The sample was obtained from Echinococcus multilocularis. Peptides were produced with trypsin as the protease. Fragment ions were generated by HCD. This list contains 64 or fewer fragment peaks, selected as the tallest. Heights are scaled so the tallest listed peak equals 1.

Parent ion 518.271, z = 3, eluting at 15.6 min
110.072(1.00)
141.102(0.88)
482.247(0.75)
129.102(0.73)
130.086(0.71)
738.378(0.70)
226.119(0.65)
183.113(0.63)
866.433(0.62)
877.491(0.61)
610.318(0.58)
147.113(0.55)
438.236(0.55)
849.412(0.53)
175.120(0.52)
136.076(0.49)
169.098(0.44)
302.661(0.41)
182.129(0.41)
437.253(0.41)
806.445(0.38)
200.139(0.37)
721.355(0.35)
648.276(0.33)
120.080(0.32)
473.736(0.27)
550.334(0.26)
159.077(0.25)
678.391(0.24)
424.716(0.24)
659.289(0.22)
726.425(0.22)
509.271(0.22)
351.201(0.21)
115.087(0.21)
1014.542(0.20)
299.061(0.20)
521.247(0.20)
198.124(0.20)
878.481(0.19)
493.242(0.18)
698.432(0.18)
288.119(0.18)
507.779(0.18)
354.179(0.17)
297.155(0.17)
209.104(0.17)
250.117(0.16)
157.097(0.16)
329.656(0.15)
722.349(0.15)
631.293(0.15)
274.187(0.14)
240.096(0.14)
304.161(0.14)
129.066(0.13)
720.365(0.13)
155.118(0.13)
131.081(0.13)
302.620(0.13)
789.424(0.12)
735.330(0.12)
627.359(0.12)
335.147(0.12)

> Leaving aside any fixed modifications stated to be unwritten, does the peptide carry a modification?
Negative.

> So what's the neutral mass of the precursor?
Neutral mass: 1551.791 Da; formula: (m/z − 1.00728) × 3.

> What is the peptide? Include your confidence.
1. QVSSHHAQQIYVR - near certain, 99%

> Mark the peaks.
110.072 (immonium H) | 136.076 (immonium Y) | 175.120 (y1) | 200.139 (a2) | 274.187 (y2) | 297.155 (b3-H2O) | 329.656 (b6-H2O 2+) | 437.253 (y3) | 493.242 (b9-H2O 2+) | 507.779 (y8 2+) | 521.247 (b5-H2O) | 550.334 (y4) | 659.289 (b6-NH3) | 678.391 (y5) | 789.424 (y6-NH3) | 806.445 (y6) | 877.491 (y7) | 1014.542 (y8)

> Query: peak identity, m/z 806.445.
m/z 806.445: y6, the last 6 residues (QQIYVR), charge 1+.